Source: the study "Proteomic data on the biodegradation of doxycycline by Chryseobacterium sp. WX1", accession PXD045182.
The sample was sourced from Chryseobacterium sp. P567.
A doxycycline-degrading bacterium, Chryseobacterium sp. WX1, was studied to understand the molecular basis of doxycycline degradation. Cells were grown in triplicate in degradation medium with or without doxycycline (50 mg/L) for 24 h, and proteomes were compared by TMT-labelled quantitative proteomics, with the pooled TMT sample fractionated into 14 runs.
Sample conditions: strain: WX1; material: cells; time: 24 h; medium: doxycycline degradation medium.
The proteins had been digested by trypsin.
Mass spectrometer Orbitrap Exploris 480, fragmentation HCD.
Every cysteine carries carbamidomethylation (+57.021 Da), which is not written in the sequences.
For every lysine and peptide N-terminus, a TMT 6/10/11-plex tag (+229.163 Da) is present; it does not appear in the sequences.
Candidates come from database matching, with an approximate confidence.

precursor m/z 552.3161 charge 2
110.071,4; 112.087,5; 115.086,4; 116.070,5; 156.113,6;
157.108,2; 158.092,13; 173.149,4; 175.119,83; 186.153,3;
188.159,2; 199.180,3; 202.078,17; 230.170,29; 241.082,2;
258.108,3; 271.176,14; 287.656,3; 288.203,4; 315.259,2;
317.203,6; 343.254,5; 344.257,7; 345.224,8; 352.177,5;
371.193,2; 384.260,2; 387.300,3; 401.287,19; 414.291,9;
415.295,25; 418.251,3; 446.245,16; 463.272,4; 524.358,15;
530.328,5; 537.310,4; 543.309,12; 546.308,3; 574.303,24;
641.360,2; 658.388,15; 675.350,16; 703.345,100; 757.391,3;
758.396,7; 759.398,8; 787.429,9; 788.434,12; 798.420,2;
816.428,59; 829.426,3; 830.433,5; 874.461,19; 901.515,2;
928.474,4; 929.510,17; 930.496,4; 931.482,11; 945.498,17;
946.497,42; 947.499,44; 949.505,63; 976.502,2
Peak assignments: 175.119 (y1); 288.203 (y2); 401.287 (y3); 530.328 (y4); 658.388 (y5); 787.429 (y6); 317.203 (b1); 446.245 (b2); 574.303 (b3); 703.345 (b4); 816.428 (b5); 929.510 (b6); 157.108 (y1-H2O); 158.092 (y1-NH3); 271.176 (y2-NH3); 384.260 (y3-NH3); 641.360 (y5-NH3); 798.420 (b5-H2O); 418.251 (a2); 546.308 (a3); 675.350 (a4); 788.434 (a5); 901.515 (a6); 543.309 (p-H2O²⁺); 258.108 (internal-EQ); 371.193 (internal-QEI); 112.087 (imm(R-NH3)); 230.170 (cleaved tag)
Sequence: SEQEIIR
Posterior probability: 99%
Alternative assignments: none close
Mods: only the fixed ones | Calculated monoisotopic mass: 1102.6185 Da | Mass error: -0.8 ppm | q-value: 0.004 | Measured neutral mass: 1102.618 Da | Specificity: one end was not made by the enzyme | Residues the ladder does not order: none